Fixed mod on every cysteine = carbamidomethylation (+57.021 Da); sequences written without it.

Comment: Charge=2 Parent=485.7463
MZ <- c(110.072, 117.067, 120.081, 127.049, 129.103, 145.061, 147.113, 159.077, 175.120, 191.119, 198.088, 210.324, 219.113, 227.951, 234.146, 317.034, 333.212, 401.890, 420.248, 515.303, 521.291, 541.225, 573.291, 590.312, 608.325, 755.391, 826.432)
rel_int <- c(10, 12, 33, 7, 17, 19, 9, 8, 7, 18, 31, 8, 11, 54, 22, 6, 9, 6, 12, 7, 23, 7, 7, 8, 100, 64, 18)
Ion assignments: 117.067: a2 | 120.081: imm. F | 127.049: b2-H2O | 129.103: y1-H2O | 145.061: b2 | 147.113: y1 | 159.077: internal SA | 191.119: internal AF-CO | 198.088: b3-H2O | 219.113: internal AF | 234.146: y2 | 333.212: y3 | 420.248: y4 | 521.291: y5 | 590.312: y6-H2O | 608.325: y6 | 755.391: y7 | 826.432: y8
Rank 1: GSAFSTSVSK (prob. 99%)
Mods: none
Elemental formula: C41H67N11O16
Share of listed intensity explained: 79%
Bonds covered: 8 of 9
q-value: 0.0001
Observed mass: 969.478 Da

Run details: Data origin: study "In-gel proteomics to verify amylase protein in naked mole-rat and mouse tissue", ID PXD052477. The study's record names Mus musculus and Heterocephalus glaber. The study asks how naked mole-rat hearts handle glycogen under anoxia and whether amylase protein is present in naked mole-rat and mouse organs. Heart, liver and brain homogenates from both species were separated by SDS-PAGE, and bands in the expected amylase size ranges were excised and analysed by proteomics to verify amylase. Sample details: extract: in-gel tryptic digest. The protein sample was treated with trypsin for digestion. For these measurements the instrument was Orbitrap Exploris 480 and fragmentation was done by HCD.